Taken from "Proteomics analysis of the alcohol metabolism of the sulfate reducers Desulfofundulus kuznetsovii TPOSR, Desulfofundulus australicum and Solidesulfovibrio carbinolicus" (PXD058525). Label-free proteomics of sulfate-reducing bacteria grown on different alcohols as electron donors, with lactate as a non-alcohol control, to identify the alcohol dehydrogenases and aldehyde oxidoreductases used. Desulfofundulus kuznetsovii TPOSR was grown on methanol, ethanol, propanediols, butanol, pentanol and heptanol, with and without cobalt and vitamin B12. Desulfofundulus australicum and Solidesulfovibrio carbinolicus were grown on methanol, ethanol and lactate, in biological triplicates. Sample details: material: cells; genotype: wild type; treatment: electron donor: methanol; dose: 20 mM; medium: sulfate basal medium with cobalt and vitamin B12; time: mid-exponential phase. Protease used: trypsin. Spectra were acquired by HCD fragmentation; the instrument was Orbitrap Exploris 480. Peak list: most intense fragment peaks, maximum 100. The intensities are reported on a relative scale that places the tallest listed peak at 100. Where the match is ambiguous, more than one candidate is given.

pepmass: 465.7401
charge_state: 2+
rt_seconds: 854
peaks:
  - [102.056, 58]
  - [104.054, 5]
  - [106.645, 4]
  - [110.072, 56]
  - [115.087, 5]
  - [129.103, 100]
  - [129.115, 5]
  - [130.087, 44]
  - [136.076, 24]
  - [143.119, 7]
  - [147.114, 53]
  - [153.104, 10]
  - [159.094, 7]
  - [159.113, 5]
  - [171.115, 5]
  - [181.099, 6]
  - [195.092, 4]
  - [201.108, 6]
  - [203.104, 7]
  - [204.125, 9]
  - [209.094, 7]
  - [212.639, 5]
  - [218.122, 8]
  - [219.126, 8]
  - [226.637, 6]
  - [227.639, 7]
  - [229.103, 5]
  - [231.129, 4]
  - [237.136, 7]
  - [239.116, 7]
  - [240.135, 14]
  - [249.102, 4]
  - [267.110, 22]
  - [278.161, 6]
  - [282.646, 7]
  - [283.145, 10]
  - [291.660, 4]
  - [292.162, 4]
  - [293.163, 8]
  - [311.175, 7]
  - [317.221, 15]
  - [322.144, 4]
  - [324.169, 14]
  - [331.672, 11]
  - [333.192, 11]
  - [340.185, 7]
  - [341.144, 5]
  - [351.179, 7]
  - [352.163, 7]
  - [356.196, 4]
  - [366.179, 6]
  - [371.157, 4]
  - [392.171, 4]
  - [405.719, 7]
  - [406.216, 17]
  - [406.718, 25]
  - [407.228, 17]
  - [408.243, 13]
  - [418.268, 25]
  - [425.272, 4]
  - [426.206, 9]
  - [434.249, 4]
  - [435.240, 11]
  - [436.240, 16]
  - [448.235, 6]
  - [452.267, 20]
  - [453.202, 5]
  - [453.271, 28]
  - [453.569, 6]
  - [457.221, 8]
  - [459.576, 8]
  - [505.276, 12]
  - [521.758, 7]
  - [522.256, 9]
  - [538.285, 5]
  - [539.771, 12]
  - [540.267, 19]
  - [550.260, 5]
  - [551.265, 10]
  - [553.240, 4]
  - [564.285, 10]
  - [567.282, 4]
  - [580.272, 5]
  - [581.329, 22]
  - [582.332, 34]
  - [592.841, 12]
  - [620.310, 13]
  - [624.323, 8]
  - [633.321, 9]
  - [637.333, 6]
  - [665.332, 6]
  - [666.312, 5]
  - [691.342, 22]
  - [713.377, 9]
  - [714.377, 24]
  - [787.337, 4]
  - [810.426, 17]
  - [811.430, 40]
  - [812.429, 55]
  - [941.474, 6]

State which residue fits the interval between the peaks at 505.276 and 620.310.
The residue matching the gap of 115.034 is aspartate (D), residue mass 115.027.

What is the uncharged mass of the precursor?
929.466 Da, i.e. (m/z − 1.00728) × 2.

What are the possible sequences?
(pyro)-QKADTAWK (prob. 0.99)

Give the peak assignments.
129.103 [y1-H2O] | 147.114 [y1] | 130.087 [y1-NH3] | 691.342 [y6] | 240.135 [b2] | 620.310 [y5] | 505.276 [y4] | 333.192 [y2] | 426.206 [b4] | 293.163 [b3-H2O] | 457.221 [prec-NH3(2+)] | 159.094 [immonium W] | 311.175 [b3] | 580.272 [b6-H2O]

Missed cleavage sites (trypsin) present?
The peptide has 1, after K2.

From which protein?
Calcium-binding protein (C3Y92_19120, A0A4P6HQY9, Solidesulfovibrio carbinolicus), residues 64 to 71.

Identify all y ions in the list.
y1, y2, y4, y5 and y6.